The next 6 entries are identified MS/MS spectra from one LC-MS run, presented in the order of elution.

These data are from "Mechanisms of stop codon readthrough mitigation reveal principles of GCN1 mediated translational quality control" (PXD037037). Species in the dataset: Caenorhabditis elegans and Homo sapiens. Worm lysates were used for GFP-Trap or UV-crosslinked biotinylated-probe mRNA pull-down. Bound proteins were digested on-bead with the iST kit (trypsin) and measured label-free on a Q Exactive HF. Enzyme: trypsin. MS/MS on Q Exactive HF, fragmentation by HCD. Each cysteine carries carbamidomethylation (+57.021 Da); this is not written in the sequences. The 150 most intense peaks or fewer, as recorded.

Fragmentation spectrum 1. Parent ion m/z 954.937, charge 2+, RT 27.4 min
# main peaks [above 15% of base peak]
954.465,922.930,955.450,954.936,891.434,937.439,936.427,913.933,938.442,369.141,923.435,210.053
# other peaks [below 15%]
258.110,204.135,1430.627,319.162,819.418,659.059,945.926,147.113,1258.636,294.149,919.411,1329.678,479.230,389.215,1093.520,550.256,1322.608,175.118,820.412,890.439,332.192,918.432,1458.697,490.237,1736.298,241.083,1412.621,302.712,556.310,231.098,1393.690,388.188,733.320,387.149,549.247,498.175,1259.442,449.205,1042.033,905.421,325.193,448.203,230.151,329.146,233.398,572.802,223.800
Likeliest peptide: EEQEATQTDRIEGQM[+15.9949]K (probable)
Annotated peaks:
| m/z | ion |
|---|---|
| 922.93 | parent-CH4SO^2 |
| 954.94 | parent^2 |
| 369.14 | b3-H2O |
| 923.44 | parent-CH4SO^2+i |
| 1430.63 | b12 |
| 945.93 | parent-H2O^2 |
| 147.11 | y1 |
| 1258.64 | y11-CH4SO |
| 294.15 | y2 |
| 1329.68 | y12-CH4SO |
| 479.23 | y4 |
| 1093.52 | y9 |
| 241.08 | b2-H2O |
| 1412.62 | b12-H2O |
| 231.10 | a2 |
| 1393.69 | y12 |
| 387.15 | b3 |
| 498.18 | b4-H2O |
| 230.15 | y2-CH4SO |
| 329.15 | internal QEA |

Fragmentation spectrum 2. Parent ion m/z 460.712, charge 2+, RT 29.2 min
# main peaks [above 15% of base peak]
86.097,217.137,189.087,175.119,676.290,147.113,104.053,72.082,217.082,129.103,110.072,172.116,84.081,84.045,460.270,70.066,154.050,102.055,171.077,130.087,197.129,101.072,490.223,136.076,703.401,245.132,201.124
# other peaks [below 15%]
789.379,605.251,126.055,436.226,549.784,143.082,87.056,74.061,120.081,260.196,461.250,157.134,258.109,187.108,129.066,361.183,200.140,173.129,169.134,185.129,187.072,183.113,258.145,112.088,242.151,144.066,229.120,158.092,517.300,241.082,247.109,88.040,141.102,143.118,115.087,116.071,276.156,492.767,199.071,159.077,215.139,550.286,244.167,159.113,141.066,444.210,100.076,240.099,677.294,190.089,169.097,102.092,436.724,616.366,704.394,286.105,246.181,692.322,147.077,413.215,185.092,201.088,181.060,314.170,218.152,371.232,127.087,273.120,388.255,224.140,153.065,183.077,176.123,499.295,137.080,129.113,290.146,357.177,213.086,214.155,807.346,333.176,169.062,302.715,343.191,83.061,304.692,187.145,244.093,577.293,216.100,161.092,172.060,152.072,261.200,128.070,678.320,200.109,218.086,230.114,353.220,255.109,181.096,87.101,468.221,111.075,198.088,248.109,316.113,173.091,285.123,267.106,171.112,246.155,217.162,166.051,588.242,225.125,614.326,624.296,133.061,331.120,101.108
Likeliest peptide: MLADEADR (confident)
Taxon: Caenorhabditis elegans
Annotated peaks:
| m/z | ion |
|---|---|
| 86.10 | imm(L/I) |
| 217.14 | a2 |
| 175.12 | y1 |
| 676.29 | y6 |
| 104.05 | imm(M) |
| 84.05 | imm(E-H2O) |
| 102.06 | imm(E) |
| 490.22 | y4 |
| 245.13 | b2 |
| 789.38 | y7 |
| 605.25 | y5 |
| 361.18 | y3 |
| 112.09 | imm(R-NH3) |
| 158.09 | y1-NH3 |
| 88.04 | imm(D) |
| 677.29 | y6+i |
| 273.12 | y2-NH3 |
| 176.12 | y1+i |
| 129.11 | imm(R) |
| 290.15 | y2 |
| 87.10 | imm(L/I)+i |
| 316.11 | internal ADE |

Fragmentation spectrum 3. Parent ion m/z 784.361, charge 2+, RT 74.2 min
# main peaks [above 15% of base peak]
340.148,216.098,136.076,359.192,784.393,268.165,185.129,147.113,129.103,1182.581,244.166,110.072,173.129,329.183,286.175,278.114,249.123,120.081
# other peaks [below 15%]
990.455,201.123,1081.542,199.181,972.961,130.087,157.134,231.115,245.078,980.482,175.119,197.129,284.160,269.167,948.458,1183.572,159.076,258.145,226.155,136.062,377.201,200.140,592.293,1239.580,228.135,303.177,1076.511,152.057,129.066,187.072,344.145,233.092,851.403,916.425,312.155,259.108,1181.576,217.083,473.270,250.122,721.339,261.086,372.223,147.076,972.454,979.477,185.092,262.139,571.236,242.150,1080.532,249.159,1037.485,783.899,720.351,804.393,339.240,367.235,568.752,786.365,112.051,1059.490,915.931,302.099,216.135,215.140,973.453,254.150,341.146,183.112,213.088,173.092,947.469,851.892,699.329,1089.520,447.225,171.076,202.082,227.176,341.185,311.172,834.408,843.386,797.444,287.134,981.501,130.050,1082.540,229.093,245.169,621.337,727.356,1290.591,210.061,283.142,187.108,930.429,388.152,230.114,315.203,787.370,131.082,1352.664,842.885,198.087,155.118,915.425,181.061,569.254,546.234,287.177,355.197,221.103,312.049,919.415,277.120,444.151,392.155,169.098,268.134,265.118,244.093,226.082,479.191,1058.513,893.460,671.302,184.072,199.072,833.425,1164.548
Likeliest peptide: YNNSVADMNSLPDK (confident)
Taxon: Caenorhabditis elegans
Annotated peaks:
| m/z | ion |
|---|---|
| 136.08 | imm(Y) |
| 359.19 | y3 |
| 147.11 | y1 |
| 129.10 | y1-H2O |
| 278.11 | b2 |
| 990.46 | y9 |
| 130.09 | y1-NH3 |
| 261.09 | b2-NH3 |
| 972.45 | y9-H2O |
| 262.14 | y2 |
| 804.39 | y7 |
| 973.45 | y9-H2O+i |
| 1089.52 | y10 |
| 341.19 | y3-H2O |
| 1290.59 | y12 |
| 919.42 | y8 |
| 392.16 | b3 |
| 479.19 | b4 |
Another precursor seems to contribute: IATVTTSNSAFTGAPK, 2+, precursor 783.42. Ions: b2 185.13, y2 244.17, b3 286.18, y3 315.20, y4 372.22, y5 473.27, y11 1080.53, y12 1181.58

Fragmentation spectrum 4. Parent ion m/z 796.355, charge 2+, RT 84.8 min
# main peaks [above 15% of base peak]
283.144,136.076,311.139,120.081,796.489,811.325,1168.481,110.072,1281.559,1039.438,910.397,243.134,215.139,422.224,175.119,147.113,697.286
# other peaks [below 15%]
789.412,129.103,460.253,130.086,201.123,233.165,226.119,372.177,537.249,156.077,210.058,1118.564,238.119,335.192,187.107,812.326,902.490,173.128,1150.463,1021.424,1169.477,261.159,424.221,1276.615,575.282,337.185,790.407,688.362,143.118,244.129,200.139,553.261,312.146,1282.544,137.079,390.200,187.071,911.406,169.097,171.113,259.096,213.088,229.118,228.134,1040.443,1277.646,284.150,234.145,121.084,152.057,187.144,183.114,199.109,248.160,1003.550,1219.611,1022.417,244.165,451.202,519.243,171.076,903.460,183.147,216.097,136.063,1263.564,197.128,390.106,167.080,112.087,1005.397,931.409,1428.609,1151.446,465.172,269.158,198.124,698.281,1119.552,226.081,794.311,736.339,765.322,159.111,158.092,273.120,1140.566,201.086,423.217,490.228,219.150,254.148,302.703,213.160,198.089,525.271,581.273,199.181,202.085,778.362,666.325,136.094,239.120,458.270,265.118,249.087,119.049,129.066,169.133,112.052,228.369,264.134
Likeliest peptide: YFLEEVNCDSSTK (confident)
Taxon: Caenorhabditis elegans
Annotated peaks:
| m/z | ion |
|---|---|
| 283.14 | a2 |
| 136.08 | imm(Y) |
| 311.14 | b2 |
| 120.08 | imm(F) |
| 811.33 | y7 |
| 1168.48 | y10 |
| 1281.56 | y11 |
| 1039.44 | y9 |
| 910.40 | y8 |
| 243.13 | internal LE |
| 215.14 | internal LE-CO |
| 422.22 | y4 |
| 147.11 | y1 |
| 697.29 | y6 |
| 129.10 | y1-H2O |
| 130.09 | y1-NH3 |
| 201.12 | internal EV-CO |
| 233.17 | internal FL-CO |
| 372.18 | internal LEE |
| 537.25 | y5 |
| 335.19 | y3 |
| 812.33 | y7+i |
| 1150.46 | y10-H2O |
| 1021.42 | y9-H2O |
| 1169.48 | y10+i |
| 261.16 | internal FL |
| 424.22 | b3 |
| 553.26 | b4 |
| 137.08 | imm(Y)+i |
| 390.20 | internal FLE |
| 911.41 | y8+i |
| 229.12 | internal EV |
| 1040.44 | y9+i |
| 284.15 | a2+i |
| 121.08 | imm(F)+i |
| 248.16 | y2 |
| 519.24 | y5-H2O |
| 1263.56 | y11-H2O |
| 390.11 | internal NCD |
| 1428.61 | y12 |
| 1151.45 | y10-NH3 |
| 525.27 | a4 |

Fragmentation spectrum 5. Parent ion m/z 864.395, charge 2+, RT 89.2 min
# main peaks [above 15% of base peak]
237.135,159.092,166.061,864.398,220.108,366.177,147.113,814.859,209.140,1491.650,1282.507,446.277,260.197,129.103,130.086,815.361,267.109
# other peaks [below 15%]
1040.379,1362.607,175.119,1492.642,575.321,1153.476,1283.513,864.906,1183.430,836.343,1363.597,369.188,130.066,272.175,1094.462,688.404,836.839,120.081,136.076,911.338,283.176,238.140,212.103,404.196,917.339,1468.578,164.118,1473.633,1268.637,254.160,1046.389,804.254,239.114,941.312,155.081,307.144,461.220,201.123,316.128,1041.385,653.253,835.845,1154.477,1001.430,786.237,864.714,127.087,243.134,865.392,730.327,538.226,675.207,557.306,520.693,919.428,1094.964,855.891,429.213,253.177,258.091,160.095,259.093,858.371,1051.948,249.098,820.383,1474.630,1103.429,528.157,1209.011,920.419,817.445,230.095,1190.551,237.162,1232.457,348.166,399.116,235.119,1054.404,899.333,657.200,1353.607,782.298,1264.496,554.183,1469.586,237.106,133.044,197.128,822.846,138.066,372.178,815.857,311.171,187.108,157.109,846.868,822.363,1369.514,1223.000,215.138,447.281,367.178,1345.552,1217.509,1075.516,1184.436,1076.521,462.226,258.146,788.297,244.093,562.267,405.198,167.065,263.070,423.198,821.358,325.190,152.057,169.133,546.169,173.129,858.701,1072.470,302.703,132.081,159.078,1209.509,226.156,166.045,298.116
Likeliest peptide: VHEGDDEEEIEWIK (confident)
Taxon: Caenorhabditis elegans
Annotated peaks:
| m/z | ion |
|---|---|
| 237.14 | b2 |
| 159.09 | imm(W) |
| 864.40 | parent^2 |
| 366.18 | b3 |
| 147.11 | y1 |
| 814.86 | y13^2 |
| 209.14 | a2 |
| 1491.65 | y12 |
| 1282.51 | b11 |
| 446.28 | y3 |
| 260.20 | y2 |
| 129.10 | y1-H2O |
| 130.09 | y1-NH3 |
| 815.36 | y13^2+i |
| 267.11 | internal HE |
| 1040.38 | b9 |
| 1362.61 | y11 |
| 1492.64 | y12+i |
| 575.32 | y4 |
| 1283.51 | b11+i |
| 864.91 | parent^2+i |
| 688.40 | y5 |
| 911.34 | b8 |
| 238.14 | b2+i |
| 1468.58 | b12 |
| 1473.63 | y12-H2O |
| 239.11 | internal HE-CO |
| 316.13 | internal EW |
| 1041.39 | b9+i |
| 653.25 | b6 |
| 243.13 | internal EI |
| 538.23 | b5 |
| 557.31 | y4-H2O |
| 520.69 | b9^2 |
| 429.21 | internal IEW |
| 160.10 | imm(W)+i |
| 259.09 | internal EE |
| 249.10 | internal HE-H2O |
| 1474.63 | y12-H2O+i |
| 817.45 | y6 |
| 1190.55 | y9 |
| 348.17 | b3-H2O |
| 782.30 | b7 |
| 1264.50 | b11-H2O |
| 1469.59 | b12+i |
| 372.18 | internal EEI |
| 815.86 | y13^2+2i |
| 215.14 | internal EI-CO |
| 447.28 | y3+i |
| 367.18 | b3+i |
| 423.20 | b4 |
| 298.12 | internal EW-H2O |

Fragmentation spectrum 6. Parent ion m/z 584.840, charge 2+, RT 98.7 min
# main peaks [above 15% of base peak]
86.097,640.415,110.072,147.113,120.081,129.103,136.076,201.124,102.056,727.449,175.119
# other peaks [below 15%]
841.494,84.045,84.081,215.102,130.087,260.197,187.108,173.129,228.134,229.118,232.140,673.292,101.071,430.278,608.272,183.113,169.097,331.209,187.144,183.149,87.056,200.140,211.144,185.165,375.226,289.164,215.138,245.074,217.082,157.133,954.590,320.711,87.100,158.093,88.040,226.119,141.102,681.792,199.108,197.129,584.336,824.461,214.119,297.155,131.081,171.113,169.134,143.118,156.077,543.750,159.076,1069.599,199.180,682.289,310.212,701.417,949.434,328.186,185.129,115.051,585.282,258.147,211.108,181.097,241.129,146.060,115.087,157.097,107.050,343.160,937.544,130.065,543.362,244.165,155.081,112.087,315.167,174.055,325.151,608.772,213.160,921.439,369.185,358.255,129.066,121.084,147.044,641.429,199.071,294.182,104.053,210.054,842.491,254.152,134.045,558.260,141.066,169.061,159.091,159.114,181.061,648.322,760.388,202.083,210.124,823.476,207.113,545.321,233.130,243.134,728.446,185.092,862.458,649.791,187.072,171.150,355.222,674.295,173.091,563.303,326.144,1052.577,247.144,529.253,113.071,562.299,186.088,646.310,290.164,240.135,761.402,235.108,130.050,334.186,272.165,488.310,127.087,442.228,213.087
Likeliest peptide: VDLNSPIVVGR (confident)
Taxon: Caenorhabditis elegans
Annotated peaks:
| m/z | ion |
|---|---|
| 86.10 | imm(L/I) |
| 640.42 | y6 |
| 727.45 | y7 |
| 175.12 | y1 |
| 841.49 | y8 |
| 215.10 | b2 |
| 187.11 | a2 |
| 232.14 | y2 |
| 430.28 | y4 |
| 331.21 | y3 |
| 87.06 | imm(N) |
| 320.71 | y6^2 |
| 87.10 | imm(L/I)+i |
| 158.09 | y1-NH3 |
| 88.04 | imm(D) |
| 824.46 | y8-NH3 |
| 297.16 | internal LNS-H2O |
| 1069.60 | y10 |
| 310.21 | internal PIV |
| 328.19 | b3 |
| 343.16 | internal DLN |
| 937.54 | b9 |
| 543.36 | y5 |
| 112.09 | imm(R-NH3) |
| 315.17 | internal LNS |
| 842.49 | y8+i |
| 823.48 | y8-H2O |
| 728.45 | y7+i |
| 355.22 | y7-H2O^2 |
| 1052.58 | y10-NH3 |
| 442.23 | b4 |